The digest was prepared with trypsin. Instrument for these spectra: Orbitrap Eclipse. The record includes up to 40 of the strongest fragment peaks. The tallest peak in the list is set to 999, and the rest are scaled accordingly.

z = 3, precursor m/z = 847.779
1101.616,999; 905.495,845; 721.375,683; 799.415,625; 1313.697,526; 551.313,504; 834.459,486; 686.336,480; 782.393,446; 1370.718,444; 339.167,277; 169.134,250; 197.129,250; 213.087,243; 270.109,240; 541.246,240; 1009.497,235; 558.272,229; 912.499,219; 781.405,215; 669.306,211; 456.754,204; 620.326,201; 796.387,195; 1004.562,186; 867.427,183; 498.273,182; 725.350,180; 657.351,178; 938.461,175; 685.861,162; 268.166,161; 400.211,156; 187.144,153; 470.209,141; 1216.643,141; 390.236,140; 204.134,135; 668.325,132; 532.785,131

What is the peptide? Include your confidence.
QLNMAQIITSAGPDPVAITTESVGK
Match confidence: 99%
Other possibilities: none

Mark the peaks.
169.134 = internal PV-CO, 197.129 = internal PV, 204.134 = y2, 213.087 = internal PD, 268.166 = internal PVA, 270.109 = internal GPD, 339.167 = b3-NH3, 390.236 = y4, 470.209 = b4-NH3, 541.246 = b5-NH3, 551.313 = y11++, 558.272 = b5, 620.326 = y6, 657.351 = y13++, 668.325 = b6-H2O, 669.306 = b6-NH3, 685.861 = y14++, 686.336 = b6, 721.375 = y7, 781.405 = b7-H2O, 782.393 = b7-NH3, 799.415 = b7, 834.459 = y8, 905.495 = y9, 912.499 = b8, 1004.562 = y10, 1101.616 = y11, 1216.643 = y12, 1313.697 = y13, 1370.718 = y14

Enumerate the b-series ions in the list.
b5, b6, b7 and b8.